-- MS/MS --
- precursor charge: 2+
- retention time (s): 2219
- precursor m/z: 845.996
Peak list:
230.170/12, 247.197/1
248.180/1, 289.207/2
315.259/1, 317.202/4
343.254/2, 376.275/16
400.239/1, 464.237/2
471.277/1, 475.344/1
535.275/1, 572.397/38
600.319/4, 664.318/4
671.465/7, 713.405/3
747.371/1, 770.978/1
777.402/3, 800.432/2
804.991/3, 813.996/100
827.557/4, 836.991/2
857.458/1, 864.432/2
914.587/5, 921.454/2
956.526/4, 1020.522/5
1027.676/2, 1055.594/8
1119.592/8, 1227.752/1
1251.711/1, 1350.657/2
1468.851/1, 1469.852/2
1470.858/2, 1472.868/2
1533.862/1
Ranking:
- [+229.1629]-SM[+15.9949]AELSGVVPVK[+229.1629] - high
Modifications: a TMT 6/10/11-plex tag on the N-terminus, oxidation on M2 and a TMT 6/10/11-plex tag on K12 | Matched intensity: 92% | Backbone bonds with an ion: 11 of 11 | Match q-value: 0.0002 | Observed mass: 1689.977 Da | Order taken from the database: none
Peak assignments:
230.170: tag ion
289.207: a1
317.202: b1
376.275: y1
400.239: b2-CH4SO
464.237: b2
471.277: b3-CH4SO
475.344: y2
535.275: b3
572.397: y3
600.319: b4-CH4SO
664.318: b4
671.465: y4
713.405: b5-CH4SO
777.402: b5
800.432: b6-CH4SO
813.996: parent-CH4SO²⁺
827.557: y6
836.991: parent-H2O²⁺
857.458: b7-CH4SO
864.432: b6
914.587: y7
921.454: b7
956.526: b8-CH4SO
1020.522: b8
1027.676: y8
1055.594: b9-CH4SO
1119.592: b9
1227.752: y10
1251.711: b11-CH4SO

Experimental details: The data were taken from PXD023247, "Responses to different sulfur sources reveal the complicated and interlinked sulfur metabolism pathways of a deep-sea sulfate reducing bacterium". The analysed material came from Oceanidesulfovibrio marinus. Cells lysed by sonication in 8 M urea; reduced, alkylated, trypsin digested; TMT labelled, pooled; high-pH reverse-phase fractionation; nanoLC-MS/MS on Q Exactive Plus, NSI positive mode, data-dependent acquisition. Sample conditions: run type: fraction series; strain: CS1; material: cells. The proteins had been digested by trypsin. Peptides were fragmented with HCD and the spectra were recorded on Q Exactive Plus.